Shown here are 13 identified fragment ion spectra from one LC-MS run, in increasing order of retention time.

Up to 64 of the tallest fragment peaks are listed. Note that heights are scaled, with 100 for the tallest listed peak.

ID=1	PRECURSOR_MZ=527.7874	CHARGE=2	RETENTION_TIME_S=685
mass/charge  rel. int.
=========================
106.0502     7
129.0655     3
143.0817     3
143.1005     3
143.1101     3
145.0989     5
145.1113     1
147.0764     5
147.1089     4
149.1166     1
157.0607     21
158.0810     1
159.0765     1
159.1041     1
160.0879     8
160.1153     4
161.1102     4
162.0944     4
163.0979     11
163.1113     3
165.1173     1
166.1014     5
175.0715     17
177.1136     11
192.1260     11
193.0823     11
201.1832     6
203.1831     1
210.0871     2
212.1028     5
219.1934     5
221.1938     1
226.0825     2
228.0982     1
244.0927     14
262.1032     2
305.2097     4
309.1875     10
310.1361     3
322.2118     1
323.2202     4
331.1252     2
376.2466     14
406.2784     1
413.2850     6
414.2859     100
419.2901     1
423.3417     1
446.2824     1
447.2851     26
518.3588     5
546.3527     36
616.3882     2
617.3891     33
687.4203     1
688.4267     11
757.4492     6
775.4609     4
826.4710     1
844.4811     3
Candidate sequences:
1. (+304.21)-AAVAASSSS 99%
Monoisotopic mass: 1053.5609 Da; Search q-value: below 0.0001
Labelled peaks: y1 (106.0502), y2-H2O (175.0715), y2 (193.0823), y3-H2O (262.1032), tag ion (305.2097), b1 (376.2466), a2 (419.2901), b2 (447.2851), a3 (518.3588), b3 (546.3527), b4 (617.3891), b5 (688.4267), b6-H2O (757.4492), b6 (775.4609), b7-H2O (844.4811)

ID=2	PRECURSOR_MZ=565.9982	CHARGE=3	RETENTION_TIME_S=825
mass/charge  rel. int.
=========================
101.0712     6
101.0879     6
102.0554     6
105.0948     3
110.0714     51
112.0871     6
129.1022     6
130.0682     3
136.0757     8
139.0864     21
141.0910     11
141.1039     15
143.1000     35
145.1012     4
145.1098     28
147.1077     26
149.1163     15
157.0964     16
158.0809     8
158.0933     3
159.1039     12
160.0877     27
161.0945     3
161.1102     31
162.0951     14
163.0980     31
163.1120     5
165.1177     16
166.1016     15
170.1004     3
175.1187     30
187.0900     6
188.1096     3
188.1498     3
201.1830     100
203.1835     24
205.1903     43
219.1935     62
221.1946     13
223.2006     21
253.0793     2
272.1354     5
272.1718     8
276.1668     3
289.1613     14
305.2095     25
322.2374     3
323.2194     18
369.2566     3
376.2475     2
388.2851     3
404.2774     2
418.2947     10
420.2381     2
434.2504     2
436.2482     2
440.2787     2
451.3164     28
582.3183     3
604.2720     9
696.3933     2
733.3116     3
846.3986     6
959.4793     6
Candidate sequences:
1. (+304.21)-K(+304.21)LLEGEENR 90%
Monoisotopic mass: 1694.9777 Da; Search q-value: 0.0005
Labelled peaks: Imm-E (102.0554), Imm-R-NH3 (112.0871), y1-NH3 (158.0933), y1 (175.1187), y2-NH3 (272.1354), y2 (289.1613), b1++ (369.2566), y5 (604.2720), y6 (733.3116), y7 (846.3986), y8 (959.4793)

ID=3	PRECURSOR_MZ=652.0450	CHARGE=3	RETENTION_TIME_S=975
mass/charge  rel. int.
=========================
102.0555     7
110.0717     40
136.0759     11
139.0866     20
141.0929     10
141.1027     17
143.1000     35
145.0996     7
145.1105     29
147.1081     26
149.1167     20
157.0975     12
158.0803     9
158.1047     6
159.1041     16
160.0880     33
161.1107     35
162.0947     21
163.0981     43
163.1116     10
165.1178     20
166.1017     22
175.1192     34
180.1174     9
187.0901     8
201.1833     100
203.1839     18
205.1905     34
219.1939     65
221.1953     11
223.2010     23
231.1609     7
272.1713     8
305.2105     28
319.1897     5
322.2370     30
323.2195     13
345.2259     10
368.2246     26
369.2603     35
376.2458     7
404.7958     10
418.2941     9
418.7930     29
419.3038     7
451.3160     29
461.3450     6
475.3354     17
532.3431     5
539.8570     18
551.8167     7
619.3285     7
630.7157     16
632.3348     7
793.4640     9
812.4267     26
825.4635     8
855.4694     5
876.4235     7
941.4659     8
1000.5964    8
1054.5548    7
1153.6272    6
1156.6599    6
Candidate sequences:
1. (+304.21)-K(+304.21)VIEPM(+15.99)ASEGLR 90%
Monoisotopic mass: 1953.1179 Da; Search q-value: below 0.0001
Labelled peaks: Imm-E (102.0555), y1 (175.1192), tag ion (305.2105), y3 (345.2259), b1++ (369.2603), b2++ (418.7930), b3++ (475.3354), b4++ (539.8570), prec-CH4SO+++ (630.7157), y6 (632.3348), y8-CH4SO (812.4267), y8 (876.4235), y9-CH4SO (941.4659), y10-CH4SO (1054.5548), y11-CH4SO (1153.6272)

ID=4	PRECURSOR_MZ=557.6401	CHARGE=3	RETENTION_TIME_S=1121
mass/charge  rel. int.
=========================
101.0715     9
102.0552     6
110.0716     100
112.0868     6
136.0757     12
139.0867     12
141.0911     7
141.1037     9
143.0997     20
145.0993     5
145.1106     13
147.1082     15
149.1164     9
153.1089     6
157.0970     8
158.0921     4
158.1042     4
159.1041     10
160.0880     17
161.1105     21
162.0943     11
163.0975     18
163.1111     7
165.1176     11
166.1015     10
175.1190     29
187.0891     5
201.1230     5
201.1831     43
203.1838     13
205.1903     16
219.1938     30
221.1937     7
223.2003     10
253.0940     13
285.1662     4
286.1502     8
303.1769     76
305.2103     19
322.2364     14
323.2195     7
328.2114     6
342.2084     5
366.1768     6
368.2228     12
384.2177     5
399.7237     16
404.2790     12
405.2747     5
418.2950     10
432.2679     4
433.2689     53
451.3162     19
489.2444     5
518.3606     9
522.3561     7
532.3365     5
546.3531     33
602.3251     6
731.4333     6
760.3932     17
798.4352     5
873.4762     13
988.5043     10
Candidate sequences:
1. (+304.21)-QLHDIGTLADQR 99%
Monoisotopic mass: 1669.9054 Da; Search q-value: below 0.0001
Labelled peaks: Imm-Q (101.0715), Imm-H (110.0716), Imm-R-NH3 (112.0868), y1-NH3 (158.0921), y1 (175.1190), internal-HD (253.0940), y2-H2O (285.1662), y2-NH3 (286.1502), y2 (303.1769), tag ion (305.2103), b3++ (342.2084), internal-LHD (366.1768), b4++ (399.7237), a1 (405.2747), b1 (433.2689), y4 (489.2444), a2 (518.3606), b2 (546.3531), y5 (602.3251), y7 (760.3932), b4 (798.4352), y8 (873.4762), y9 (988.5043)

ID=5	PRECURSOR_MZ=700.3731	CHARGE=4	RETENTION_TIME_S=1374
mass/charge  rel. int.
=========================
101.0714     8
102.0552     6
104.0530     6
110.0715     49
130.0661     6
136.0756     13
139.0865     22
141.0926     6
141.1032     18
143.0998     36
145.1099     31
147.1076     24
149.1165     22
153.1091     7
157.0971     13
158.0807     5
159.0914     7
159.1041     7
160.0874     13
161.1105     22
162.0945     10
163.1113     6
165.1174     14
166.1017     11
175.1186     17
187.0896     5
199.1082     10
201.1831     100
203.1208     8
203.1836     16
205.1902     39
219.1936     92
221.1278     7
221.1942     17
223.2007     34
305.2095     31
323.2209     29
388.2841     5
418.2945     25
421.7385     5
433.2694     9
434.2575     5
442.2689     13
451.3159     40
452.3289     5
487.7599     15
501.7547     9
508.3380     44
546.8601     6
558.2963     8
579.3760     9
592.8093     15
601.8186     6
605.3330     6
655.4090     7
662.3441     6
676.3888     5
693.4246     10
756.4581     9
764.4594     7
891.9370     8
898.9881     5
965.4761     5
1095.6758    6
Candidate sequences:
1. (+304.21)-QNQGGEDDK(+304.21)SDFITFGK(+304.21) 90%
Monoisotopic mass: 2797.4651 Da; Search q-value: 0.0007
Labelled peaks: Imm-Q (101.0714), Imm-E (102.0552), tag ion (305.2095), b1 (433.2694), y1 (451.3159), y2 (508.3380), y3 (655.4090), y4 (756.4581), b11++ (891.9370), b12++ (965.4761)

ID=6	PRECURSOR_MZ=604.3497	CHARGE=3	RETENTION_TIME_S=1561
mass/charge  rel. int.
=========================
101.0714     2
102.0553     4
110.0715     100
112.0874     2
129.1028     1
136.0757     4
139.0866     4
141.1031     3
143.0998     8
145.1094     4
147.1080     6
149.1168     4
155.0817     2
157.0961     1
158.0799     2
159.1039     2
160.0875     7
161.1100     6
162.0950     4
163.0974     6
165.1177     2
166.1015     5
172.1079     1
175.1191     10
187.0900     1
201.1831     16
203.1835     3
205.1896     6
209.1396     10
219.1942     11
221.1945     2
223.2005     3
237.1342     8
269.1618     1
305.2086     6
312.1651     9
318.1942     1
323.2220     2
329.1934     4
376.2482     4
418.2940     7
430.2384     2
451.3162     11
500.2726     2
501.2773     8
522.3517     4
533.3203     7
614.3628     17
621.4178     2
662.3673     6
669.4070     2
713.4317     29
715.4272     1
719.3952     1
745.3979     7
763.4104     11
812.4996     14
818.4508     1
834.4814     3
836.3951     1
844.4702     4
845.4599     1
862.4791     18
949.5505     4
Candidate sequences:
1. (+304.21)-LDETVHVVIATPGR 99%
Monoisotopic mass: 1810.0256 Da; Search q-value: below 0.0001
Labelled peaks: Imm-E (102.0553), Imm-H (110.0715), Imm-R-NH3 (112.0874), internal-PG (155.0817), y1 (175.1191), internal-VH-CO (209.1396), internal-VH (237.1342), y3-NH3 (312.1651), y3 (329.1934), b1 (418.2940), y4 (430.2384), b6++ (500.2726), y5 (501.2773), b2 (533.3203), y6 (614.3628), b3 (662.3673), y7 (713.4317), b4-H2O (745.3979), b4 (763.4104), y8 (812.4996), a5 (834.4814), b5-H2O (844.4702), b5 (862.4791), y9 (949.5505)

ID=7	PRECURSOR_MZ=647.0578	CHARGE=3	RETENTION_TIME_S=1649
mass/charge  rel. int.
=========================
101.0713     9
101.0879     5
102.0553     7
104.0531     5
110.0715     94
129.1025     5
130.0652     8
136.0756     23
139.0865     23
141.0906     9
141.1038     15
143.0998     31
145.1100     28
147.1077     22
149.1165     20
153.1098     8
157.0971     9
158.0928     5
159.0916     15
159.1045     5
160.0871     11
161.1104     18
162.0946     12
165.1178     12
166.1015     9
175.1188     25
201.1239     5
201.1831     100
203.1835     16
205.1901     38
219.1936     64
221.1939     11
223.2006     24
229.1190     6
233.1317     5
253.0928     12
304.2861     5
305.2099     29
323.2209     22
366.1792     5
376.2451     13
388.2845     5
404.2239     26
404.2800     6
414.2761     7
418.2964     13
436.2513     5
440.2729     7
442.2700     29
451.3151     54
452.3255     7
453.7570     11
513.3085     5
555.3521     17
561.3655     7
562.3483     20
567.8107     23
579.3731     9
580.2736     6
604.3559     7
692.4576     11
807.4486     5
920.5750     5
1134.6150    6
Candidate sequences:
1. (+304.21)-HLHDVLDLLQK(+304.21) 99%
Monoisotopic mass: 1938.1512 Da; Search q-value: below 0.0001
Labelled peaks: Imm-Q (101.0713), Imm-H (110.0715), tag ion (305.2099), b4++ (404.2239), a1 (414.2761), b1 (442.2700), y1 (451.3151), b5++ (453.7570), b2 (555.3521), y2-H2O (561.3655), y2-NH3 (562.3483), b7++ (567.8107), y2 (579.3731), y3 (692.4576), y5 (920.5750), b7 (1134.6150)

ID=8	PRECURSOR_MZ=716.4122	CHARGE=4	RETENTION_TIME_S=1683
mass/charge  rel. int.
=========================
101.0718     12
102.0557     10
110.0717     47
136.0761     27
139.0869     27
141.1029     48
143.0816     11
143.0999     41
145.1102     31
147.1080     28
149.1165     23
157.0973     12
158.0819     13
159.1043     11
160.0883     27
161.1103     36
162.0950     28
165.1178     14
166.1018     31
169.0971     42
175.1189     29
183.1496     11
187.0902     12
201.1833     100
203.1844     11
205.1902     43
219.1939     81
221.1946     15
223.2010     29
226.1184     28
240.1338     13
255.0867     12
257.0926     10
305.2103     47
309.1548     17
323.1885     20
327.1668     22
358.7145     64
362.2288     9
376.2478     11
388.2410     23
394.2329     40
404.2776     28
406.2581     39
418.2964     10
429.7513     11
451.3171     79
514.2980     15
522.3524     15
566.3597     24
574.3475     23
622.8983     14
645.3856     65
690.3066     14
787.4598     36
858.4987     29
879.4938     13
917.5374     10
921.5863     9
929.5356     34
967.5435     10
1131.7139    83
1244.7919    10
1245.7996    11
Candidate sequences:
1. (+304.21)-TPAAAAAAPAGTFTDIPISNIRK(+304.21) 90%
Monoisotopic mass: 2861.6225 Da; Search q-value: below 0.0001
Labelled peaks: internal-PAG (226.1184), internal-PAA (240.1338), tag ion (305.2103), internal-PAGT (327.1668), b1 (406.2581), y1 (451.3171), y7++ (566.3597), b3 (574.3475), y8++ (622.8983), b4 (645.3856), b6 (787.4598), b7 (858.4987), y5 (921.5863), b8 (929.5356), y15++ (967.5435), y7 (1131.7139), y8 (1244.7919), y8 13C (1245.7996)

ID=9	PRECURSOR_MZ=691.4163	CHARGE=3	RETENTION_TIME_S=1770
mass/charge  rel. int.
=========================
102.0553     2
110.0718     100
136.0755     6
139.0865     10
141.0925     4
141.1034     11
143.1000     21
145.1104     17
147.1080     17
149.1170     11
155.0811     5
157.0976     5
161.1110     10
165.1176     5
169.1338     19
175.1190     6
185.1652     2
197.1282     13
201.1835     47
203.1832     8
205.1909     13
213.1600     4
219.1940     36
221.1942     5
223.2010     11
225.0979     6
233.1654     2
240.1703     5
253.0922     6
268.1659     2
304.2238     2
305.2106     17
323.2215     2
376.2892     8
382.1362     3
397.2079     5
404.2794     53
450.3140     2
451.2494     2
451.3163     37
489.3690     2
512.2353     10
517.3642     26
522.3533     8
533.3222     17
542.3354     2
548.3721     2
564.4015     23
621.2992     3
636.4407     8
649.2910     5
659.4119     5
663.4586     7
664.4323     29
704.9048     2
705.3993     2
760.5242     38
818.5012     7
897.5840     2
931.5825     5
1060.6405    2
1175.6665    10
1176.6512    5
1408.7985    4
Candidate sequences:
1. (+304.21)-VLFPGIEDHPVLK(+304.21) 99%
Monoisotopic mass: 2071.2291 Da; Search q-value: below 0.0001
Labelled peaks: Imm-E (102.0553), Imm-H (110.0718), internal-PG (155.0811), internal-PV-CO (169.1338), internal-VL-CO (185.1652), internal-PV (197.1282), internal-VL (213.1600), internal-DH-CO (225.0979), internal-DH (253.0922), internal-PGI (268.1659), tag ion (305.2106), a1 (376.2892), internal-EDH (382.1362), internal-PGIE (397.2079), b1 (404.2794), y1 (451.3163), a2 (489.3690), internal-PGIED (512.2353), b2 (517.3642), y2 (564.4015), a3 (636.4407), internal-PGIEDH (649.2910), y3 (663.4586), b3 (664.4323), y10++ (704.9048), b10++ (705.3993), y4 (760.5242), b5 (818.5012), y5 (897.5840), b6 (931.5825), b7 (1060.6405), b8 (1175.6665), y10 (1408.7985)

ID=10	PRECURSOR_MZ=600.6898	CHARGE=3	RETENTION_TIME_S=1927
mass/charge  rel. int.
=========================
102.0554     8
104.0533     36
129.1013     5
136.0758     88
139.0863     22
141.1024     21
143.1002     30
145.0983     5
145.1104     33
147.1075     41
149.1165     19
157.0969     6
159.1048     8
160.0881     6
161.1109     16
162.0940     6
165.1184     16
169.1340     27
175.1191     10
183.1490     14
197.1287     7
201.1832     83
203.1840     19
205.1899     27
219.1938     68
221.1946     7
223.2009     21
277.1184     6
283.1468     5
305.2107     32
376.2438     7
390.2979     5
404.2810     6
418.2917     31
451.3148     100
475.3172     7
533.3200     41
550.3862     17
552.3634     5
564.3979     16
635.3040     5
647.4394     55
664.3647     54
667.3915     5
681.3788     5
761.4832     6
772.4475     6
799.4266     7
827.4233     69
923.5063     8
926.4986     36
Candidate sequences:
1. (+304.21)-LDMYVLNPVK(+304.21) 99%
Monoisotopic mass: 1799.0477 Da; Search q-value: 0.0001
Labelled peaks: Imm-M (104.0533), Imm-Y (136.0758), internal-PV-CO (169.1340), internal-PV (197.1287), tag ion (305.2107), a1 (390.2979), b1 (418.2917), y1 (451.3148), b2 (533.3200), y2 (550.3862), y3 (647.4394), b3 (664.3647), y4 (761.4832), a4 (799.4266), b4 (827.4233), b5 (926.4986)

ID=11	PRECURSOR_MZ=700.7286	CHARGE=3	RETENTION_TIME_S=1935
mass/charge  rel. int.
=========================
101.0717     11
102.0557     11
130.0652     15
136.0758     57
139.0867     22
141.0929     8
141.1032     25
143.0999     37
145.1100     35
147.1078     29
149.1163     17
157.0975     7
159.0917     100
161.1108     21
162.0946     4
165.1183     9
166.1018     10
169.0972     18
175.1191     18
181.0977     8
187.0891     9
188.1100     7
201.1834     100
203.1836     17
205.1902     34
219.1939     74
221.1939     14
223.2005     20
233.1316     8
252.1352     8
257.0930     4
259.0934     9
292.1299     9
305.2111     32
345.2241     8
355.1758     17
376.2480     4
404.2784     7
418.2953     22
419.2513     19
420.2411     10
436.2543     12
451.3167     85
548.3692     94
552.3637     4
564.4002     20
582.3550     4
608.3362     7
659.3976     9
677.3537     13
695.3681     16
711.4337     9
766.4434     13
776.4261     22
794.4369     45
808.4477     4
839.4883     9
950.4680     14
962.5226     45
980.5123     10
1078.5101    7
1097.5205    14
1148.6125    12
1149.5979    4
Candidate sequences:
1. (+304.21)-MATSVPAWLYQPK(+304.21) 99%
Monoisotopic mass: 2099.1699 Da; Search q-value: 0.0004
Labelled peaks: Imm-Q (101.0717), Imm-Y (136.0758), Imm-W (159.0917), tag ion (305.2111), internal-PAW (355.1758), b1 (436.2543), y1 (451.3167), y2 (548.3692), b3 (608.3362), y3-NH3 (659.3976), b4-H2O (677.3537), b4 (695.3681), a5 (766.4434), b5-H2O (776.4261), b5 (794.4369), y4 (839.4883), b7 (962.5226), b8 (1148.6125)

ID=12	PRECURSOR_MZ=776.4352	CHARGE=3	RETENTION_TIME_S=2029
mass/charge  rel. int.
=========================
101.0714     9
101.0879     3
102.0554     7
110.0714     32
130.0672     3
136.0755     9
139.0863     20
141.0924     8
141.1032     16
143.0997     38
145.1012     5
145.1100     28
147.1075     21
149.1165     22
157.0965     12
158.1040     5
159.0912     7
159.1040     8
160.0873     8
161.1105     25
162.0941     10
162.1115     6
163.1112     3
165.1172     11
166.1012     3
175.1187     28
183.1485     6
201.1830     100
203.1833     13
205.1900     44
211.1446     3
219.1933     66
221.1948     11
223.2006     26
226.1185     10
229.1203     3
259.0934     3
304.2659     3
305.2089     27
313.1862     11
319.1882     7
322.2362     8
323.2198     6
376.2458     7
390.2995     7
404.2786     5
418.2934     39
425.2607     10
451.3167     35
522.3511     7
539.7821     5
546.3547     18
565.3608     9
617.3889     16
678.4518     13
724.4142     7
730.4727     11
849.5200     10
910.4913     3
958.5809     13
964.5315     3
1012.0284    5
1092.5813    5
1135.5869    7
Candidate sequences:
1. (+304.21)-LQALLDFEEDGGQK(+304.21)R 99%
Monoisotopic mass: 2326.2742 Da; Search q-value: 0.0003
Labelled peaks: Imm-Q (101.0714), Imm-E (102.0554), y1 (175.1187), tag ion (305.2089), a1 (390.2995), b1 (418.2934), y5++ (425.2607), b2 (546.3547), b3 (617.3889), b4 (730.4727), y5 (849.5200), b6 (958.5809), y6 (964.5315)

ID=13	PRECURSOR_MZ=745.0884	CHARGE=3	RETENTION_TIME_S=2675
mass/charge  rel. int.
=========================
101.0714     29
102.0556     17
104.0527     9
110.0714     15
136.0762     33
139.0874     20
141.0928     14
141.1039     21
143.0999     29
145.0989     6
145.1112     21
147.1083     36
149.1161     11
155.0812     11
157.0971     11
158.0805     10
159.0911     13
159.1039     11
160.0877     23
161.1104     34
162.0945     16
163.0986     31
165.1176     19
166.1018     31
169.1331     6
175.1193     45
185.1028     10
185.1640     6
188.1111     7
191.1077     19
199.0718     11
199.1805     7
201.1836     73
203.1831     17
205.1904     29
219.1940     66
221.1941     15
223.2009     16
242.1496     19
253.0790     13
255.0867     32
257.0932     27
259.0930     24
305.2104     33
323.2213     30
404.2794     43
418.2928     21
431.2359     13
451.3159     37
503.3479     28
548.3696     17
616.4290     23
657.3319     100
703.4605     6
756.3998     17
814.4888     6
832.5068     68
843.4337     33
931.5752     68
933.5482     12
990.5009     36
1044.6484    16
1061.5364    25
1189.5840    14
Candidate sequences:
1. (+304.21)-VVLSEVIQAFSVPENAAR 99%
Monoisotopic mass: 2232.2421 Da; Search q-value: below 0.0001
Labelled peaks: Imm-Q (101.0714), Imm-E (102.0556), y1 (175.1193), tag ion (305.2104), b1 (404.2794), y4 (431.2359), b2 (503.3479), b3 (616.4290), y6 (657.3319), b4 (703.4605), y7 (756.3998), b5-H2O (814.4888), b5 (832.5068), y8 (843.4337), b6 (931.5752), y9 (990.5009), b7 (1044.6484), y10 (1061.5364), y11 (1189.5840)

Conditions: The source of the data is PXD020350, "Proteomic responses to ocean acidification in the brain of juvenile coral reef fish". Species sampled: Acanthochromis polyacanthus. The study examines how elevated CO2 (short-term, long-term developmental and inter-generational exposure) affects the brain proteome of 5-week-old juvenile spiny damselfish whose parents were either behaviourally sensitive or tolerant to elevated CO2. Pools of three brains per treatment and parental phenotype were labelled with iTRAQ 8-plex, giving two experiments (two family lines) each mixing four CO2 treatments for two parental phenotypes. The sample: material: whole brain; time: juvenile, 5 weeks old; extract: protein, tryptic peptides, SCX fractionated; mixed channels: control and elevated CO2 (short-term, long-term, inter-generational) for sensitive and tolerant parental phenotypes. Proteins were proteolysed with trypsin. Spectrometer: Q Exactive HF.